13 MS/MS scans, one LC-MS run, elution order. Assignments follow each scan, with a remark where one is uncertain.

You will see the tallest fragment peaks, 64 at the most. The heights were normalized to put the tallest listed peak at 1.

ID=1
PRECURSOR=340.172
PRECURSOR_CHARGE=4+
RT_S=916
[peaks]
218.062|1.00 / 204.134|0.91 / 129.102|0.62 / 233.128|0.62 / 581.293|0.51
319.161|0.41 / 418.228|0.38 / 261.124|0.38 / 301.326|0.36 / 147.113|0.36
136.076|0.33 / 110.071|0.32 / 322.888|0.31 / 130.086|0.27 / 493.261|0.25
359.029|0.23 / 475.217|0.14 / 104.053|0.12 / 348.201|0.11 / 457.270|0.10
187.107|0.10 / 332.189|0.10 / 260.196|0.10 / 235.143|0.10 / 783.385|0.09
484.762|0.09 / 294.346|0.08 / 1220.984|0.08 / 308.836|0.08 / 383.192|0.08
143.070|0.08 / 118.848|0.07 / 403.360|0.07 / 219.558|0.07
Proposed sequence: unidentified
Precursor neutral mass: 1356.659 Da

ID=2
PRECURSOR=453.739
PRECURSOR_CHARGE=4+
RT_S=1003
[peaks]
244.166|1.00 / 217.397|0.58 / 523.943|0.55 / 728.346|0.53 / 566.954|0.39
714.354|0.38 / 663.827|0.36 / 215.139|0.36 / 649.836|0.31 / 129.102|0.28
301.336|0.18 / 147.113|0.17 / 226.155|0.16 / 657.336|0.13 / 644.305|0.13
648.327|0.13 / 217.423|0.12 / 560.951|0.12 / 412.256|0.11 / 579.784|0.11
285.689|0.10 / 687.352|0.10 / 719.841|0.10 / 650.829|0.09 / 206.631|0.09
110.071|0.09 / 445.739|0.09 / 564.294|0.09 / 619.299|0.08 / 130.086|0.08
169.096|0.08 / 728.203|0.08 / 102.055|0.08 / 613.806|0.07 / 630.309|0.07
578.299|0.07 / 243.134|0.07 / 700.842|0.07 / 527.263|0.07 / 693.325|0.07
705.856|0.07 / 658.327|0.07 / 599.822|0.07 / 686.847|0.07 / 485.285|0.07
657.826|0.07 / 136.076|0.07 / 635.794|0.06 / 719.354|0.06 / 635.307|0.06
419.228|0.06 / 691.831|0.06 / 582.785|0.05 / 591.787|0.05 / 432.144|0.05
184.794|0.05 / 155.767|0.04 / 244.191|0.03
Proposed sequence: LEGGAERRGASAASSPAPK 95%
Bonds covered: 9 of 18; Precursor neutral mass: 1810.927 Da
Matched peaks:
147.11: y1 +K
244.17: y2 +P
412.26: y4 +PA
206.63: y4^2+
419.23: y13^3+
523.94: y17^3+
566.95: y18^3+ +E
243.13: b2 +LE
578.30: b12^2+
613.81: b13^2+ +A
657.34: b14^2+ +S
700.84: b15^2+ +S
129.10: y1-H2O
130.09: y1-NH3
226.16: y2-H2O
648.33: b14-H2O^2+
691.83: b15-H2O^2+
215.14: a2
102.06: E immonium

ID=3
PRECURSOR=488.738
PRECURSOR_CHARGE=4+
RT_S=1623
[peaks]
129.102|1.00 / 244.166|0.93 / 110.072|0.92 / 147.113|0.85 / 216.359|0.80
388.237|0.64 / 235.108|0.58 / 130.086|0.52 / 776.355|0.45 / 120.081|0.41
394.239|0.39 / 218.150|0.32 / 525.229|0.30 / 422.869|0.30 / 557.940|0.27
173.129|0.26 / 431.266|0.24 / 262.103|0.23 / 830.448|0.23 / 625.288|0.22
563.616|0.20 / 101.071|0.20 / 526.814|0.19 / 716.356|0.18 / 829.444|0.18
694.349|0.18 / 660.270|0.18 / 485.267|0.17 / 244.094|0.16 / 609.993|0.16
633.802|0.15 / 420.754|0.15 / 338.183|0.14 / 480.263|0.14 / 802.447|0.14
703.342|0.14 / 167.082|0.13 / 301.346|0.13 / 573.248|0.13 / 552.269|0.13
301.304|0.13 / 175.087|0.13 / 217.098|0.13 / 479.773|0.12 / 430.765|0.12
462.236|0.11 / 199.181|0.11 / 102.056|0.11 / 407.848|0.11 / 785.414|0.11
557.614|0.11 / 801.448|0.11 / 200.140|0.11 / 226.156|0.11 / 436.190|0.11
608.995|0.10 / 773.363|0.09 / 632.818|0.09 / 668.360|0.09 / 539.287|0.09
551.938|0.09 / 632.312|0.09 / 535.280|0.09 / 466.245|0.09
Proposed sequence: no peptide assigned
Precursor neutral mass: 1950.923 Da

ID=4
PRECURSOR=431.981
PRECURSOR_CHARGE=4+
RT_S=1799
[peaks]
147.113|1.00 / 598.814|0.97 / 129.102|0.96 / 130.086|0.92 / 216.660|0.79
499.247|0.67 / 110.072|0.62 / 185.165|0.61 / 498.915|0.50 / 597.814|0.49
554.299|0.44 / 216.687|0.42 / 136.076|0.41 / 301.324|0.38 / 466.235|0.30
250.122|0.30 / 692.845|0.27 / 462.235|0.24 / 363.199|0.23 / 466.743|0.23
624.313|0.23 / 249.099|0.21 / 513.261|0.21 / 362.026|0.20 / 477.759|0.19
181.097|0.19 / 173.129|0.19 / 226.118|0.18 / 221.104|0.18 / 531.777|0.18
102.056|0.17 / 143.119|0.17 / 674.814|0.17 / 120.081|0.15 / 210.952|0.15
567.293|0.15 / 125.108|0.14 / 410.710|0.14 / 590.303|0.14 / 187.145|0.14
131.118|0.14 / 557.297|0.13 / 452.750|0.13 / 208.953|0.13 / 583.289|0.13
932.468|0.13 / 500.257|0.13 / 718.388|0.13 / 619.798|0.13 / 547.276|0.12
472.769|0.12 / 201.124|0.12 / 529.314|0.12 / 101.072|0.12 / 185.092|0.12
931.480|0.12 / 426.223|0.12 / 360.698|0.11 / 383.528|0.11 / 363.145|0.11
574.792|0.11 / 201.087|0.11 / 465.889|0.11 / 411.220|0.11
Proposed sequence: VIQHNALEDRSISDK 85% or none of these 15%
Bonds covered: 6 of 14; Precursor neutral mass: 1723.895 Da
Matched peaks:
147.11: y1 +K
410.71: y7^2+
531.78: y9^2+ +LE
567.29: y10^2+ +A
624.31: y11^2+ +N
692.85: y12^2+ +H
462.24: y12^3+
129.10: y1-H2O
130.09: y1-NH3
466.24: y8-H2O^2+
185.17: a2
101.07: Q immonium
102.06: E immonium
110.07: H immonium

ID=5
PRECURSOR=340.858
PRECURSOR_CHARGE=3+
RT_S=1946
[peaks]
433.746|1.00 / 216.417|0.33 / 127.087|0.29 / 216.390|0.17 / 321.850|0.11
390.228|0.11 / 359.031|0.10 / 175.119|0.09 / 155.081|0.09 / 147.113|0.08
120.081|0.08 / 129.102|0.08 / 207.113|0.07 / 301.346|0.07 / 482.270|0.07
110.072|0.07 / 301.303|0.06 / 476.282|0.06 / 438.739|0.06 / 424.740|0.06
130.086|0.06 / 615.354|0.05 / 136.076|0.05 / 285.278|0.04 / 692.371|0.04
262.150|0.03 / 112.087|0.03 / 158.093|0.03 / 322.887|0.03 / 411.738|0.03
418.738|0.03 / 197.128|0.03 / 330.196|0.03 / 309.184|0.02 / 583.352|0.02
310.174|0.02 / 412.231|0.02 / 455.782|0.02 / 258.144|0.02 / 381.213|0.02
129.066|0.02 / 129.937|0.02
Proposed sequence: GPSFRTLSR 95%
Bonds covered: 6 of 8; Precursor neutral mass: 1019.552 Da
Matched peaks:
175.12: y1 +R
262.15: y2 +S
476.28: y4 +TL
390.23: y6^2+ +FR
433.75: y7^2+ +S
482.27: y8^2+ +P
321.85: y8^3+
155.08: b2 +GP
158.09: y1-NH3
615.35: y5-NH3
424.74: y7-H2O^2+
127.09: a2
112.09: R-NH3 immonium
120.08: F immonium

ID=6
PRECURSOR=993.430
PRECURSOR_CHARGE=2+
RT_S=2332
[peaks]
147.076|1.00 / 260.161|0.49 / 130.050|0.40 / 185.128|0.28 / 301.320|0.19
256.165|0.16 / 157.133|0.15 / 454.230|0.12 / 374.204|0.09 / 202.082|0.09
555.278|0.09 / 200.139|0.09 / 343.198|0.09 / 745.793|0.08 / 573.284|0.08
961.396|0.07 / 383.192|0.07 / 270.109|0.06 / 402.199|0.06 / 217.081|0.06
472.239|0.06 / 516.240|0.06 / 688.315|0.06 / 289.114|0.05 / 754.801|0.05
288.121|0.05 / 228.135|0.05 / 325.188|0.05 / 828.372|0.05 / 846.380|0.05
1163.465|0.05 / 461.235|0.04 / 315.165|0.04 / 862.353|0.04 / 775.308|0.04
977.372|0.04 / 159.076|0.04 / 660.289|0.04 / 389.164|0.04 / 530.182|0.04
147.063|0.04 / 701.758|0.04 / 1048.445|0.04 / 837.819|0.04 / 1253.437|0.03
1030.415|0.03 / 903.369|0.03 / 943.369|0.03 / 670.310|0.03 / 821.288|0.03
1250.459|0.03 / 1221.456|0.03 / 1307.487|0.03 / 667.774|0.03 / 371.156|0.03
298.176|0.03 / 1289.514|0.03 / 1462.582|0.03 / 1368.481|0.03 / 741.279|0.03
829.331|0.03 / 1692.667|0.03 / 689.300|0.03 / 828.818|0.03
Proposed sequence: unidentified
Precursor neutral mass: 1984.845 Da

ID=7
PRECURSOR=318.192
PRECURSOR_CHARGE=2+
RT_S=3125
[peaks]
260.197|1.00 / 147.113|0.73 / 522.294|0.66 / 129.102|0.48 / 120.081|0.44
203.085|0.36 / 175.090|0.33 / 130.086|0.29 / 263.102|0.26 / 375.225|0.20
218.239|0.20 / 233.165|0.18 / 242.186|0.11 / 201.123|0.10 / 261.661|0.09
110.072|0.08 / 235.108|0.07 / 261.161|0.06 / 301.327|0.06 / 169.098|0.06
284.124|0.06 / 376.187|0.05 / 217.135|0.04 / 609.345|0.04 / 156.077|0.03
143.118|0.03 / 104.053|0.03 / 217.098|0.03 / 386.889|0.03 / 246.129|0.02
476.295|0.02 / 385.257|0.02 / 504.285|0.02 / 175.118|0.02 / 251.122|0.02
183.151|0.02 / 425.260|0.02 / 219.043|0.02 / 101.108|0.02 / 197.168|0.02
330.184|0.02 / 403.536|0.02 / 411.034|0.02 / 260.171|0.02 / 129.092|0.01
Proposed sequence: no confident match
Precursor neutral mass: 634.369 Da

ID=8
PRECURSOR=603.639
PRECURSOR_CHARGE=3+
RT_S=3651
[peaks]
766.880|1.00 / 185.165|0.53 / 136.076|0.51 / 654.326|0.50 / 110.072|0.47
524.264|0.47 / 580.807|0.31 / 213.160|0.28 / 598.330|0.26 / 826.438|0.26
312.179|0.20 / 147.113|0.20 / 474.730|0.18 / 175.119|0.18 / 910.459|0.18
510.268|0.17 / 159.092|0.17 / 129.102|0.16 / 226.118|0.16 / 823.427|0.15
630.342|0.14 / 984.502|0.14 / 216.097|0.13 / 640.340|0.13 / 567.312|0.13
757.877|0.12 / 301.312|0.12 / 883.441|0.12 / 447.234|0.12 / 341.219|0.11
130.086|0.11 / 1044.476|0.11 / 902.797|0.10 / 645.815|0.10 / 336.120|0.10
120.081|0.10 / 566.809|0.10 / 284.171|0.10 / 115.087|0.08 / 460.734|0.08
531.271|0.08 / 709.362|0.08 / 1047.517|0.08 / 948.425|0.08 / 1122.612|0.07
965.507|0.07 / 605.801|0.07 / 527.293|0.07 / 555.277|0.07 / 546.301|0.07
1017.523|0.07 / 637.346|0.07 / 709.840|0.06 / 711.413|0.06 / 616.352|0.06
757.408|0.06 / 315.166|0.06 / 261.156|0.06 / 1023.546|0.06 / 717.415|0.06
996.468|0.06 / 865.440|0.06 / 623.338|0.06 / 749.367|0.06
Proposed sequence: not identified
Precursor neutral mass: 1807.895 Da

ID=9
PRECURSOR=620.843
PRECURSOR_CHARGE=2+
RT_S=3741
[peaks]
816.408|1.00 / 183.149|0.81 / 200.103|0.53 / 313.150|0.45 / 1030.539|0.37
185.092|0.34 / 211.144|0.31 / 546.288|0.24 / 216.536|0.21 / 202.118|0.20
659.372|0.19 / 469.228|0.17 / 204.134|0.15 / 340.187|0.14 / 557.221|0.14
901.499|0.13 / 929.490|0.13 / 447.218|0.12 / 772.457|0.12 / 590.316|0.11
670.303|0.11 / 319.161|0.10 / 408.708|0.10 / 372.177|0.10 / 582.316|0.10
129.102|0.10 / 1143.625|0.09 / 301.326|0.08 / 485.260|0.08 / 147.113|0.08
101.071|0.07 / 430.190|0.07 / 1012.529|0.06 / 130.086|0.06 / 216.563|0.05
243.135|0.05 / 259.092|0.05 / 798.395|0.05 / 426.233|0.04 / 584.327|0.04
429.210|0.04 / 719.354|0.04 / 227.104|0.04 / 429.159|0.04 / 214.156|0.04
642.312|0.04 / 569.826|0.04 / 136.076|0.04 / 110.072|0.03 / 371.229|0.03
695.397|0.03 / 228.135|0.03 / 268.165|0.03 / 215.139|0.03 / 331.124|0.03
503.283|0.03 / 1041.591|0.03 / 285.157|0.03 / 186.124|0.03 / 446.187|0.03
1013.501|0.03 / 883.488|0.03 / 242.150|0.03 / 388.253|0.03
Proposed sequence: LEPELQSLSPK 70% or none of these 30%
Precursor neutral mass: 1239.671 Da
Matched peaks:
147.11: y1 +K
659.37: y6
772.46: y7 +L
901.50: y8 +E
243.14: b2 +LE
340.19: b3 +P
469.23: b4 +E
582.32: b5 +L
129.10: y1-H2O
130.09: y1-NH3
883.49: y8-H2O
215.14: a2
101.07: Q immonium

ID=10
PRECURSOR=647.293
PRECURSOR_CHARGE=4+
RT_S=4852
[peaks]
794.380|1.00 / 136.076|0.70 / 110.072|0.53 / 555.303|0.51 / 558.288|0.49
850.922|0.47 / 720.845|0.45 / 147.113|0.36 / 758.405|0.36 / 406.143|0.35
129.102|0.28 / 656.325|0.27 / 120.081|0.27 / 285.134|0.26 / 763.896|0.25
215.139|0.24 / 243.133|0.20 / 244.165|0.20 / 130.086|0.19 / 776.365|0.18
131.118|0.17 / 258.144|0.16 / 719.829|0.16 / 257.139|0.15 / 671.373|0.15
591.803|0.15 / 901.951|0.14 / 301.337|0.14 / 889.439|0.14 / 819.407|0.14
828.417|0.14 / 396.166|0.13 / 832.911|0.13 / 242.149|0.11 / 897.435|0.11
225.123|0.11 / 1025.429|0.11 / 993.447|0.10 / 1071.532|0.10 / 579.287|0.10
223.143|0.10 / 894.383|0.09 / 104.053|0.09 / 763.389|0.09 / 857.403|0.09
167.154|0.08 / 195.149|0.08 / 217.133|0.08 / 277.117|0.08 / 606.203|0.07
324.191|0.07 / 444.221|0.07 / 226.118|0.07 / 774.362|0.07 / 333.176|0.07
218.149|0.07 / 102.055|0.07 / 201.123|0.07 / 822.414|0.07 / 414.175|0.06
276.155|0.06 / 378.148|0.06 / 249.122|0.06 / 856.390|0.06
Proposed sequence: no reliable match
Precursor neutral mass: 2585.143 Da

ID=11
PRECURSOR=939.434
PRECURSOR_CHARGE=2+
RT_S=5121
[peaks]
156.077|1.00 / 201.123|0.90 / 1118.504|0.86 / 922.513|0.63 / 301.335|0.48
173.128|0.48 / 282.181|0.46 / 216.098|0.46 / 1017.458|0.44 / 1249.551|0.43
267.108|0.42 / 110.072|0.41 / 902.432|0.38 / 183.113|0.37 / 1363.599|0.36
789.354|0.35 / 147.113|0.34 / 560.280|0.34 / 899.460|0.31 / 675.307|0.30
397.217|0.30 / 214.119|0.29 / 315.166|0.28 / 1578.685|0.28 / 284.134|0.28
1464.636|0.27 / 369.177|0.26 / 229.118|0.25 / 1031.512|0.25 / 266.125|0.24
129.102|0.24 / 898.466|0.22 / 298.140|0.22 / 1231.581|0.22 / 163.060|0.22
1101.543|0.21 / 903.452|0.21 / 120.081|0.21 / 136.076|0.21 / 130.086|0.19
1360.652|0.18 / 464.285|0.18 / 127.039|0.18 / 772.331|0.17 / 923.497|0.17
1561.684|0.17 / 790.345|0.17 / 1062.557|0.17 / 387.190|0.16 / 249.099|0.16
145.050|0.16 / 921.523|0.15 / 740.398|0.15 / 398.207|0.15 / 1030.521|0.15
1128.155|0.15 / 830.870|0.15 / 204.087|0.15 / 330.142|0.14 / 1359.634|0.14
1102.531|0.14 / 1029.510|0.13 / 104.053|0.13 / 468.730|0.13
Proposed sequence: none found
Precursor neutral mass: 1876.853 Da

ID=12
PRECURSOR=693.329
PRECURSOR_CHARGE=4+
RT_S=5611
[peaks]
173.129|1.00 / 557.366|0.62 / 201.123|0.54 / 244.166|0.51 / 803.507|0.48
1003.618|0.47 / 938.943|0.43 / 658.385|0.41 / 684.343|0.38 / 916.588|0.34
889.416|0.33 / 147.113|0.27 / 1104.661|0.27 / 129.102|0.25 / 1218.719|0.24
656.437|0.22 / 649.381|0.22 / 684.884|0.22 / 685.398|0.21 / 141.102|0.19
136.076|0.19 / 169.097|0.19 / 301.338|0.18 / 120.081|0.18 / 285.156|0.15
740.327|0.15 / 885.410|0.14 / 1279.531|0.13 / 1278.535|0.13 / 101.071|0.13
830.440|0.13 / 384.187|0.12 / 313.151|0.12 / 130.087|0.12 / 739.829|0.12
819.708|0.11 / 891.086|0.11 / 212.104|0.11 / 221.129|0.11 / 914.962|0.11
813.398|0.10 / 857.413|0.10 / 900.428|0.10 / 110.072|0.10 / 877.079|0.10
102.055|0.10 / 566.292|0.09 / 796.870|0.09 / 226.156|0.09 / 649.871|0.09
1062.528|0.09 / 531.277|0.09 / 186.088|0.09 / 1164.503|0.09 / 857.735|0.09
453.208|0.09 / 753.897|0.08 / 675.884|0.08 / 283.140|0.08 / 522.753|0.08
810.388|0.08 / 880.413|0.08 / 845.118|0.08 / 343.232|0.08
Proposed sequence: no peptide assigned
Precursor neutral mass: 2769.287 Da

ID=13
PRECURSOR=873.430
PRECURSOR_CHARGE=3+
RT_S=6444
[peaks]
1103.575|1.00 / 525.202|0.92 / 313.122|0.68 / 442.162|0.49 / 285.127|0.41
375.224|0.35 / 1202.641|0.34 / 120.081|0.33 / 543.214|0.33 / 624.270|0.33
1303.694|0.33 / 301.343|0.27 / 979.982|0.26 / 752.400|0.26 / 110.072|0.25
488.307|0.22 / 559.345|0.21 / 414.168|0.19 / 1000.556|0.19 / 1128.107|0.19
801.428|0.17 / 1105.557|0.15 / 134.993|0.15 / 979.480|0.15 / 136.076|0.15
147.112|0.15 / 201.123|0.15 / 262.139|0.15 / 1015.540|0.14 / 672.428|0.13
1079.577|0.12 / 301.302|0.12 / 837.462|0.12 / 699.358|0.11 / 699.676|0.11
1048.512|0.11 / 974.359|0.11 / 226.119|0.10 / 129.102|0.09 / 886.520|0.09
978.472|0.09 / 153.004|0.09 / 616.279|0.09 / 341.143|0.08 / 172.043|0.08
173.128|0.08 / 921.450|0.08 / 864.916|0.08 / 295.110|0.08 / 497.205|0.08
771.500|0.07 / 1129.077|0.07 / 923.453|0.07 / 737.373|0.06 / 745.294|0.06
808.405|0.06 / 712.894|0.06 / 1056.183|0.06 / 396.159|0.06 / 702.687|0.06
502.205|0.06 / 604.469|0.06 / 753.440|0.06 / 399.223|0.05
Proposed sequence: none found
Precursor neutral mass: 2617.268 Da

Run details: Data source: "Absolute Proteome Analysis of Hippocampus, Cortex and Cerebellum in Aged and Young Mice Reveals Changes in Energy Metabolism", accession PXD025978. The sample is from Mus musculus. Protein cleavage by trypsin. Instrument and fragmentation method: Q Exactive HF, HCD.